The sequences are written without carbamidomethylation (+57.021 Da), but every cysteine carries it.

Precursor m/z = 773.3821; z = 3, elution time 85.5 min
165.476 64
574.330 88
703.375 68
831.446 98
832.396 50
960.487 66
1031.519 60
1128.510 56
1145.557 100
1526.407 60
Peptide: SSQEAAELMLLNAEQEATNLR
Estimated probability: 0.90
Chemical formula: C95H160N28O37S | Error: +1.1 ppm | Explained intensity: 75% | Backbone bonds with an ion: 6 of 20 | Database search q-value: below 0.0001 | From protein: Ribonuclease Y (rny, Q04J36) | Position in protein: 30-50 | Residues whose order the peaks leave open: S1-L11, A17-R21
Fragment assignments:
y5: 574.330
y6: 703.375
y7: 831.446
y8: 960.487
y9: 1031.519
y10-NH3: 1128.510
y10: 1145.557

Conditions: Species in the dataset: Streptococcus pneumoniae TIGR4 and Streptococcus pneumoniae D39. The protein sample was treated with trypsin for digestion. Acquired on Q Exactive HF.